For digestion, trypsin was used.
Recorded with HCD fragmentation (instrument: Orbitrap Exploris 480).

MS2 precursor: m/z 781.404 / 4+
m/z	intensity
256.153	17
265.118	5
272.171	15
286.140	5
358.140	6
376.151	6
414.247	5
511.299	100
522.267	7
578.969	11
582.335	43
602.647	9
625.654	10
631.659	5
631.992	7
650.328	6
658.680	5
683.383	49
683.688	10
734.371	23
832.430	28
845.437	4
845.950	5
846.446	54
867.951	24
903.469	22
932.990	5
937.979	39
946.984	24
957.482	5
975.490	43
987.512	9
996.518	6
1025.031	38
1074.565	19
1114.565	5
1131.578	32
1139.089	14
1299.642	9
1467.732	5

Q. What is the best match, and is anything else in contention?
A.
1) GQGPETTIVHHAAPAPVAASVGVEYTAPAAPR, 99%

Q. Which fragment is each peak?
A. 256.153: y5 2+, 265.118: internal YT, 272.171: y2, 286.140: internal GVE, 414.247: y4, 511.299: y5, 522.267: b16 3+, 578.969: b18 3+, 582.335: y6, 602.647: b19 3+, 631.659: b20 3+, 631.992: b20 3+ 13C, 650.328: b13 2+, 683.383: y7, 683.688: b22 3+, 734.371: b15 2+, 832.430: b17 2+, 846.446: y8, 867.951: b18 2+, 903.469: b19 2+, 937.979: b20-H2O 2+, 946.984: b20 2+, 957.482: y9-H2O, 975.490: y9, 987.512: b21-H2O 2+, 996.518: b21 2+, 1025.031: b22 2+, 1074.565: y10, 1131.578: y11, 1139.089: b24 2+, 1299.642: b13, 1467.732: b15